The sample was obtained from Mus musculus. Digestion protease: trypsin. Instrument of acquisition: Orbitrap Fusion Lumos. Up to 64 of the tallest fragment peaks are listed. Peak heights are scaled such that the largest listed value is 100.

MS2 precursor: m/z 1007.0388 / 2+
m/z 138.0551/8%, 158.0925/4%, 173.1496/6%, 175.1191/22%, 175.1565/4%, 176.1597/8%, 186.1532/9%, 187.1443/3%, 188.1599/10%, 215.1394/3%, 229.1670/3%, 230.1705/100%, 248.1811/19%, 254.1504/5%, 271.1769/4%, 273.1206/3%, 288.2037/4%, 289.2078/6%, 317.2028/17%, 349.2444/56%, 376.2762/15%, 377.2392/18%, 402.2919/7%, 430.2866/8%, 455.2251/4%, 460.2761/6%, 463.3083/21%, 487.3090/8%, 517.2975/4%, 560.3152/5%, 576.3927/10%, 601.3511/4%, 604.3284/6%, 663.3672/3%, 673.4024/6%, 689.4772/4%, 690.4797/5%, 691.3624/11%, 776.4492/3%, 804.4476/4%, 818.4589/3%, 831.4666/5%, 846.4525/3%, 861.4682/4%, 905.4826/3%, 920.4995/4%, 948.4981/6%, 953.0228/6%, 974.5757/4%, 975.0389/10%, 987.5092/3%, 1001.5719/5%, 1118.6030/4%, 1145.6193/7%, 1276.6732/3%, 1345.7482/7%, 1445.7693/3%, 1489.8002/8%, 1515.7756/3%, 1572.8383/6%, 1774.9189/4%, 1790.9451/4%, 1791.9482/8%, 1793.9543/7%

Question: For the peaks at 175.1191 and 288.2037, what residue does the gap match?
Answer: The spacing of 113.0846 matches leucine or isoleucine (L/I), whose residue mass is 113.0841.

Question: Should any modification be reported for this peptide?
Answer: Yes, namely a TMT 6/10/11-plex tag on the N-terminus and oxidation on M2.

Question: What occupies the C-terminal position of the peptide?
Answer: Residue: arginine (R).

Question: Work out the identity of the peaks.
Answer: 158.0925 = y1-17; 175.1191 = y1; 230.1705 = intact tag; 271.1769 = y2-17; 273.1206 = internal GNT; 288.2037 = y2; 349.2444 = a1; 377.2392 = b1; 460.2761 = b2-64; 517.2975 = b3-64; 560.3152 = y5; 604.3284 = b4-64; 673.4024 = y6; 691.3624 = b5-64; 804.4476 = b6-64; 831.4666 = y8; 861.4682 = b7-64; 948.4981 = b8-64; 975.0389 = prec-64^2; 1001.5719 = y10; 1118.6030 = b10-64; 1145.6193 = y12; 1276.6732 = b12-64; 1345.7482 = y14; 1489.8002 = y16; 1572.8383 = y17-64

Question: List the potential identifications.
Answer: (tmt)-FM(ox)GSSLGSGLGTLGNTIR
Match confidence: 0.99
Other possibilities: n/a

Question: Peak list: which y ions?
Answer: y1, y2, y5, y6, y8, y10, y12, y14 and y16.

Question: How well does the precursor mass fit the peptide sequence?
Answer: The error is +3.3 ppm relative to the theoretical m/z of 1007.0355.

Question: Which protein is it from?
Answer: Protein piccolo (Pclo, Q9QYX7), residues 4183 to 4200.

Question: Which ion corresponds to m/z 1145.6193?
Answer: m/z 1145.6193 is identified as y12, representing the last 12 residues (GSGLGTLGNTIR), charge 1+.